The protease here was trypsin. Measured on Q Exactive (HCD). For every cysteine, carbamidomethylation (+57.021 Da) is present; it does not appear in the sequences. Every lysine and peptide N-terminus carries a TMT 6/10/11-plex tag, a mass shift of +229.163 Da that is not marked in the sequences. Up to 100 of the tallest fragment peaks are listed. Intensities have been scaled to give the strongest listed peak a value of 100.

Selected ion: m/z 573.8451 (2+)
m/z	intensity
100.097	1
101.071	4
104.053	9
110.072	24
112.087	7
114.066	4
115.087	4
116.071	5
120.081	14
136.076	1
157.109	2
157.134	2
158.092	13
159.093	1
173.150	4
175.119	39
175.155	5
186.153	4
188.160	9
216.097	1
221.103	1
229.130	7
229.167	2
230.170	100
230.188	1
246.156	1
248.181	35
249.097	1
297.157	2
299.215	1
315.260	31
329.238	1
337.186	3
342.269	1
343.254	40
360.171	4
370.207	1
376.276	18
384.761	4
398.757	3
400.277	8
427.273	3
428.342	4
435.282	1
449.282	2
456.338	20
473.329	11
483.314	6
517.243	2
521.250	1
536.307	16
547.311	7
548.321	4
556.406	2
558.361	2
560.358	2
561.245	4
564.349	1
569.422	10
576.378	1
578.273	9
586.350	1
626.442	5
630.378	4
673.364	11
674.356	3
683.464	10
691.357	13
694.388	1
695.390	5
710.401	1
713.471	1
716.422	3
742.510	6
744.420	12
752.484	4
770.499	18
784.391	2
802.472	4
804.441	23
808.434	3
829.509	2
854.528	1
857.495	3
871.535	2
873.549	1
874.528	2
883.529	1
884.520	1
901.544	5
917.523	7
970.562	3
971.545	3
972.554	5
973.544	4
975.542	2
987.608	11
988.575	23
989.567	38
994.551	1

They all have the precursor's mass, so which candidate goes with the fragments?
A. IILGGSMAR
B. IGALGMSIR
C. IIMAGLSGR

Candidate A. b and y ions matched: 13 for A, 4 for B and 5 for C.

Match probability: 0.99
Fragment annotation: 230.17 tag ion, 343.25 b1, 175.12 y1, 315.26 a1, 804.44 y8, 456.34 b2, 770.50 b6, 158.09 y1-17, 691.36 y7, 683.46 b5, 569.42 b3, 104.05 M immonium, 578.27 y6, 229.13 y2-17, 112.09 R-17 immonium, 626.44 b4, 901.54 b7, 561.25 y6-17, 428.34 a2, 752.48 b6-18, 360.17 y3-17, 157.11 y1-18, 883.53 b7-18, 521.25 y5, 246.16 y2, 873.55 a7